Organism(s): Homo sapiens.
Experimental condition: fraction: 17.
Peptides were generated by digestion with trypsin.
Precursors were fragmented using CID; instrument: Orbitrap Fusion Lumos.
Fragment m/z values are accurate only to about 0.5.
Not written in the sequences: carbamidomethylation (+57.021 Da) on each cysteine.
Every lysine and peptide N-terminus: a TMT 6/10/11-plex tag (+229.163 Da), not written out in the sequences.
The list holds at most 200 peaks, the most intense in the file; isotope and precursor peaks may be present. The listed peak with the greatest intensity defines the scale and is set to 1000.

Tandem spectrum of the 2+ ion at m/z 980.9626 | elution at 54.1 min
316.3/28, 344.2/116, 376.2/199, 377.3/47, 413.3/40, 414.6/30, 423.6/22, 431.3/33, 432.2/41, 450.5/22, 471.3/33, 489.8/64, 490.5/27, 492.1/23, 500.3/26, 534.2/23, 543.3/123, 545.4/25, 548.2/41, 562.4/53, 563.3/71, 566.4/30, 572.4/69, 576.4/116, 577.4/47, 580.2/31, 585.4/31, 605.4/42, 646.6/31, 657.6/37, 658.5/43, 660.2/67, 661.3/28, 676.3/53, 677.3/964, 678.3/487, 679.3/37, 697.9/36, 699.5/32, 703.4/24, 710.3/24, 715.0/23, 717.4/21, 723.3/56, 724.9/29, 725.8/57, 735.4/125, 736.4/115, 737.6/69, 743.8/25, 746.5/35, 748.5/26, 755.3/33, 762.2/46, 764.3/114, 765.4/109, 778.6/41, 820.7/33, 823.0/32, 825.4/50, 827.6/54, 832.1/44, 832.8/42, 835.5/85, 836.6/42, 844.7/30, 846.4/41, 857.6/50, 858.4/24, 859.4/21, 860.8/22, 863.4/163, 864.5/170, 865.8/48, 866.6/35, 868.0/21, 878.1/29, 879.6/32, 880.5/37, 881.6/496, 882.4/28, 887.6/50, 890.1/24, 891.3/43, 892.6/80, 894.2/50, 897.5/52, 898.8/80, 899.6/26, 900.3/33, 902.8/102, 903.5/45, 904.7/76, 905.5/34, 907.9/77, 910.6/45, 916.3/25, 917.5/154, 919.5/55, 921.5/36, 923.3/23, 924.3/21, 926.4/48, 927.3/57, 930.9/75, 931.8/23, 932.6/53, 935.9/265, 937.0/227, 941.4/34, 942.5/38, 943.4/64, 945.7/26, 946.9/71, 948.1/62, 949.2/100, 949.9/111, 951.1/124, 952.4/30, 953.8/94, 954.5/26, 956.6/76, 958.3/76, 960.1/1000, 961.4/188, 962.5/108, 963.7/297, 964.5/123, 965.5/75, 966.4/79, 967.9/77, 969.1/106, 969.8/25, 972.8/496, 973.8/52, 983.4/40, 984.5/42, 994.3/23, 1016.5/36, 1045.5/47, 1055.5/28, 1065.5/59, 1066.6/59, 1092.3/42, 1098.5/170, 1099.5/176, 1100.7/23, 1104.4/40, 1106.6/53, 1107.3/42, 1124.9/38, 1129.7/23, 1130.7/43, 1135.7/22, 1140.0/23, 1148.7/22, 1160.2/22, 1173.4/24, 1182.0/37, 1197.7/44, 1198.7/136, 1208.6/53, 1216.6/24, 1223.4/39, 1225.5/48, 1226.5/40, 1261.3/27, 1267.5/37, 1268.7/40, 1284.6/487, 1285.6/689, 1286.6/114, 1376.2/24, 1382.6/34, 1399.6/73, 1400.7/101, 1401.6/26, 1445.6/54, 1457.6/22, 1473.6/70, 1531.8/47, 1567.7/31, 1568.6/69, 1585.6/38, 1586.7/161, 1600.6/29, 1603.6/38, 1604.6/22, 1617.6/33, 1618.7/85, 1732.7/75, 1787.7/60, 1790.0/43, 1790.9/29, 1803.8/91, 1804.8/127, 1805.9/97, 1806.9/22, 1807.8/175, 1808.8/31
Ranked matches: {"NSMDSVDSCCSLK": 0.99}
Chemical formula: C72[13C]8H135N19[15N]2O29S3
Error: +0.0 ppm
Backbone bonds with an ion: 10 of 12
Marked peaks: 316.3 a1 | 344.2 b1 | 376.2 y1 | 377.3 y1 13C | 431.3 b2 | 471.3 y2-H2O | 534.2 a3 | 576.4 y3 | 577.4 y3 13C | 660.2 b4-NH3 | 661.3 b4-NH3 13C | 677.3 b4 | 678.3 b4 13C | 736.4 y4 | 737.6 y4 13C | 764.3 b5 | 846.4 b6-NH3 | 863.4 b6 | 961.4 b7-NH3 | 962.5 b7-NH3 13C | 966.4 y6-NH3 | 972.8 prec-NH3²⁺ | 1065.5 b8 | 1098.5 y7 | 1225.5 b9 | 1226.5 b9 13C | 1284.6 y9 | 1382.6 y10-NH3 | 1399.6 y10 | 1567.7 b12-H2O | 1568.6 b12-NH3 | 1585.6 b12 | 1600.6 y12-NH3